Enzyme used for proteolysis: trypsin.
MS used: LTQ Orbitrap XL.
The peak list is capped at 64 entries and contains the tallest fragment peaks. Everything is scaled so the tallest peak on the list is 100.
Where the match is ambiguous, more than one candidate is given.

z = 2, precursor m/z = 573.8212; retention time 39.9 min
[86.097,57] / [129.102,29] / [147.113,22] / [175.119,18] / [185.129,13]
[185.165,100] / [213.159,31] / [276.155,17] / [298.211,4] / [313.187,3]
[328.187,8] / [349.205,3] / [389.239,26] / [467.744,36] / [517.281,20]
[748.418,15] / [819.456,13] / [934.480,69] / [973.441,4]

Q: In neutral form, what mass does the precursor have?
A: In daltons, 1145.628, from (m/z − 1.00728) × 2.

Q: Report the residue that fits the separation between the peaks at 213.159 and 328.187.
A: Here the gap is 115.028, a match for aspartate (D) with its residue mass of 115.027.

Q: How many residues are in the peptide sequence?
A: 11 residues in total.

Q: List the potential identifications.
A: LVDAGKVDTTK (99%)

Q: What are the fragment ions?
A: 147.113 -> y1, 349.205 -> y3, 748.418 -> y7, 819.456 -> y8, 934.480 -> y9, 467.744 -> y9(2+), 517.281 -> y10(2+), 213.159 -> b2, 328.187 -> b3, 129.102 -> y1-18, 185.165 -> a2, 86.097 -> immonium L/I

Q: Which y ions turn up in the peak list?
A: y1, y3, y7, y8, y9 and y10.

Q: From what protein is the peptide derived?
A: Phosphonate transport system-binding protein (ptxB, Q88PM6), residues 197 to 207.